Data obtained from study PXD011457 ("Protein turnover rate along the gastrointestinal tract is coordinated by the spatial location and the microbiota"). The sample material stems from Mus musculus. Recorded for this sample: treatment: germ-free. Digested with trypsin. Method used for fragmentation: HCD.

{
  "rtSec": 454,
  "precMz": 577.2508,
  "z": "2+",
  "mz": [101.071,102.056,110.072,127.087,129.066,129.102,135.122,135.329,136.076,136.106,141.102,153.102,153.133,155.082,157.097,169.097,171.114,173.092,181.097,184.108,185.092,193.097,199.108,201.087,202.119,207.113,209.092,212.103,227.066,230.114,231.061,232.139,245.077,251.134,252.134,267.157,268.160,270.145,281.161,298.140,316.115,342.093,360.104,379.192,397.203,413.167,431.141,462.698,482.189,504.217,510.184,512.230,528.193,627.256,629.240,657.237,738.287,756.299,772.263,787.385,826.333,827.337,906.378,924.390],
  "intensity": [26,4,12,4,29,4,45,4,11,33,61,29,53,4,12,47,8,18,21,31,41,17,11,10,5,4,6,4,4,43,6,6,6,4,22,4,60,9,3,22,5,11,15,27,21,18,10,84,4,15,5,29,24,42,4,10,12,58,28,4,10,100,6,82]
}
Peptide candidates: {"GATPAEDDEDK[Label:13C(6)]": 0.99}
Modified residues: a heavy SILAC label on K11 | Theoretical neutral mass: 1152.4878 Da | Error: -0.7 ppm | Explained intensity: 82% | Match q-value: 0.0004 | Organism: Mus musculus | Precursor neutral mass: 1152.487 Da
Annotated peaks:
| m/z | ion |
|---|---|
| 827.34 | y7 |
| 462.70 | y8(2+) |
| 924.39 | y8 |
| 141.10 | int(PA-CO) |
| 268.16 | y2 |
| 756.30 | y6 |
| 153.13 | y1 |
| 169.10 | int(PA) |
| 135.12 | y1-H2O |
| 230.11 | b3 |
| 627.26 | y5 |
| 136.11 | y1-NH3 |
| 512.23 | y4 |
| 129.07 | b2 |
| 379.19 | y3-H2O |
| 101.07 | a2 |
| 528.19 | int(PAEDD) |
| 298.14 | int(PAE) |
| 252.13 | int(ATP-H2O) |
| 397.20 | y3 |
| 181.10 | int(TP-H2O) |
| 173.09 | int(AT) |
| 413.17 | int(PAED) |
| 360.10 | int(EDD) |
| 504.22 | y9-H2O(2+) |
| 738.29 | y6-H2O |
| 199.11 | int(TP) |
| 342.09 | int(EDD-H2O) |
| 657.24 | int(PAEDDE) |
| 201.09 | int(AE) |
| 431.14 | int(AEDD) |
| 270.15 | int(ATP) |
| 171.11 | int(TP-CO) |
| 231.06 | int(DD) |
| 245.08 | int(ED) |
| 906.38 | y8-H2O |
| 316.12 | int(AED) |
| 202.12 | a3 |
| 212.10 | b3-H2O |
| 227.07 | int(ED-H2O) |
| 251.13 | y2-NH3 |
| 102.06 | E immonium |
| 155.08 | int(AT-H2O) |